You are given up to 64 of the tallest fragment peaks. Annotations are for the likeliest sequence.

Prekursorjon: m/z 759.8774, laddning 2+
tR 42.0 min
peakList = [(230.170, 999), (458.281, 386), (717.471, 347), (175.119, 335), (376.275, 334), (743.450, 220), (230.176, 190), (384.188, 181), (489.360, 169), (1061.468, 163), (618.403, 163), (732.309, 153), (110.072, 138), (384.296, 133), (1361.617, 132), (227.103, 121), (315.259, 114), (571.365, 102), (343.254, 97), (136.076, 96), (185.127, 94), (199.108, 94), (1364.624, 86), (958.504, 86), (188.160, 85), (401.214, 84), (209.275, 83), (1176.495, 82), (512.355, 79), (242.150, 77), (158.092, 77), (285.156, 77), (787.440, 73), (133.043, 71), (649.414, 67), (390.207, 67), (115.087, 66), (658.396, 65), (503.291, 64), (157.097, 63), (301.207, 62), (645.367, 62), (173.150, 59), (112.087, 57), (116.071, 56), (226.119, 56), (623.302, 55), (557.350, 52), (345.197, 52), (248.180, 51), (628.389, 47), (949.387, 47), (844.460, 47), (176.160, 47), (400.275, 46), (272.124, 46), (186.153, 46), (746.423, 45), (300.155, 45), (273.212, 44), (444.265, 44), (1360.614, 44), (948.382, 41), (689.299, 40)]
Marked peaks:
| m/z | ion |
|---|---|
| 175.119 | y1 |
| 401.214 | y3 |
| 732.309 | y6 |
| 948.382 | y8 |
| 1061.468 | y9 |
| 1176.495 | y10 |
| 343.254 | b1 |
| 458.281 | b2 |
| 571.365 | b3 |
| 658.396 | b4 |
| 787.440 | b5 |
| 844.460 | b6 |
| 958.504 | b7 |
| 158.092 | y1-17 |
| 384.188 | y3-17 |
| 315.259 | a1 |
| 112.087 | imm R-17 |
| 133.043 | imm C(cam) |
| 230.170 | tag ion |
| 949.387 | y8 13C |
Candidates, best first:
* [TMT6plex]-IN[Deamidated]ISEGNC[Carbamidomethyl]PER (99%)
Mods: a TMT 6/10/11-plex tag on the N-terminus, deamidation on N2 and carbamidomethylation on C8
Theoretical neutral mass: 1517.7347 Da
Precursor mass error: +3.7 ppm
Share of listed intensity explained: 45%
Backbone bonds with an ion: 9 of 10
Residues whose order the peaks leave open: P9-E10

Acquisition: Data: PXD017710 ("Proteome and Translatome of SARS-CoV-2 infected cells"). The sample was taken from Homo sapiens. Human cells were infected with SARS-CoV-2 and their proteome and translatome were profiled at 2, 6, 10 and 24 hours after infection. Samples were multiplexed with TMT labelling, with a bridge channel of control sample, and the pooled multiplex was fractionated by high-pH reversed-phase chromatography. Recorded for this sample: run type: fraction series; material: cells; fraction: 1. The enzyme used for digestion was trypsin. Peptides were fragmented with HCD and the spectra were recorded on Q Exactive HF.